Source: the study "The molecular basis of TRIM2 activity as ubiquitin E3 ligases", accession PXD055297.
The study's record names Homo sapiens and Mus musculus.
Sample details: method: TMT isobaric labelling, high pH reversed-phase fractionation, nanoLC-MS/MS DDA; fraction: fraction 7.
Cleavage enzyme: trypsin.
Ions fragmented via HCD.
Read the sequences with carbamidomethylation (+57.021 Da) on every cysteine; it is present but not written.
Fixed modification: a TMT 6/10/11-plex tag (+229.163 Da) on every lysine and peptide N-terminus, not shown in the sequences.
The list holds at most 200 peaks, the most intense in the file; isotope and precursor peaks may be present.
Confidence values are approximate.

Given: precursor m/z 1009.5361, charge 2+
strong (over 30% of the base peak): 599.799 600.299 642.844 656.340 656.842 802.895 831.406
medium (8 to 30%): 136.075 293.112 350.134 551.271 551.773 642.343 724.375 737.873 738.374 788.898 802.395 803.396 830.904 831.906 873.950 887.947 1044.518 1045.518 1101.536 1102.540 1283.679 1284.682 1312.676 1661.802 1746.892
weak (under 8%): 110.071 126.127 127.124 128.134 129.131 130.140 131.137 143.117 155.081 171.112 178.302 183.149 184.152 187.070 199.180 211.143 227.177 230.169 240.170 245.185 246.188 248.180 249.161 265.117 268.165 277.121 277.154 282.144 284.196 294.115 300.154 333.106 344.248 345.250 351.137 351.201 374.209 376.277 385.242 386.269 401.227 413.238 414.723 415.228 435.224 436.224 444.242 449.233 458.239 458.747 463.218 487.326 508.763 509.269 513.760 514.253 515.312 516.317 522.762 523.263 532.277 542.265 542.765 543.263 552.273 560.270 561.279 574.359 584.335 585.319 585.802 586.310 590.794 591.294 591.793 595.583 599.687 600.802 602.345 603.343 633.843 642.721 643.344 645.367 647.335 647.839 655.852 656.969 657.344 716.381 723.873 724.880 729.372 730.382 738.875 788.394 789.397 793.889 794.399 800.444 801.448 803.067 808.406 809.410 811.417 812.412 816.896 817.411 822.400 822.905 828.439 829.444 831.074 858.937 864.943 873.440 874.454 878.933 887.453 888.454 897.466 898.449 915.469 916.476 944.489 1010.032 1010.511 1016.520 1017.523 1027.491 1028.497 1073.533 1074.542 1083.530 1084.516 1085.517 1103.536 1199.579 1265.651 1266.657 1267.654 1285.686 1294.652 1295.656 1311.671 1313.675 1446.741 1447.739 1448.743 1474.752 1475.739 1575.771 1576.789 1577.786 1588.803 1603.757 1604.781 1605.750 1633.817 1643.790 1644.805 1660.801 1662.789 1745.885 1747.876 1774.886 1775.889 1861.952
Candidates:
- RESPESEGPIYEGLIL	very high, 99%
Mass error: +0.3 ppm
Intensity explained: 50%
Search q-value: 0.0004
Measured neutral mass: 2017.058 Da
Stretches of unproven order: P4-E5
Annotated peaks:
y2 245.185
b1 386.269
b2 515.312
b3 602.345
b5 828.439
b6 915.469
b7 1044.518
b8 1101.536
b8 2+ 551.271
b9 2+ 599.799
b10 1311.671
b10 2+ 656.340
b11 1474.752
b11 2+ 737.873
b12 2+ 802.395
b13 1660.801
b13 2+ 830.904
b14 2+ 887.453
y2-H2O 227.177
b3-H2O 584.335
b3-NH3 585.319
b5-NH3 811.417
b6-H2O 897.466
b6-NH3 898.449
b7-NH3 1027.491
b8-H2O 1083.530
b8-NH3 1084.516
b8-H2O 2+ 542.265
b9-H2O 2+ 590.794
b10-NH3 1294.652
b10-H2O 2+ 647.335
b12-NH3 2+ 793.889
b13-NH3 1643.790
b13-NH3 2+ 822.400
b14-NH3 2+ 878.933
a5 800.444
a7 1016.520
a10 1283.679
a11 1446.741
internal-GPI 268.165
internal-EGL-H2O 282.144
internal-GLI 284.196
internal-EGL 300.154
internal-YEG 350.134
internal-PIY 374.209
internal-EGLI 413.238
internal-IYEG 463.218
internal-PIYEG 560.270
Imm-Y 136.075
intact tag 230.169
tag reporter 126.127
tag reporter 127.124
tag reporter 128.134
tag reporter 129.131
tag reporter 130.140
tag reporter 131.137
y2 isotope 246.188
internal-YEG isotope 351.137
b2 isotope 516.317
b8-H2O 2+ isotope 542.765
b8-H2O 2+ 2nd isotope 543.263
b8 2+ isotope 551.773
b8 2+ 2nd isotope 552.273
b9-H2O 2+ isotope 591.294
b9-H2O 2+ 2nd isotope 591.793
b9 2+ isotope 600.299
b9 2+ 2nd isotope 600.802
b3 isotope 603.343
b10 2+ isotope 656.842
b10 2+ 2nd isotope 657.344
a5 isotope 801.448
b13-NH3 2+ isotope 822.905
b5 isotope 829.444
b6 isotope 916.476
a7 isotope 1017.523
b7-NH3 isotope 1028.497
b7 isotope 1045.518
b8-NH3 isotope 1085.517
b8 isotope 1102.540
b8 2nd isotope 1103.536
a10 isotope 1284.682
a10 2nd isotope 1285.686
b10-NH3 isotope 1295.656
b10 isotope 1312.676
b10 2nd isotope 1313.675
b13-NH3 isotope 1644.805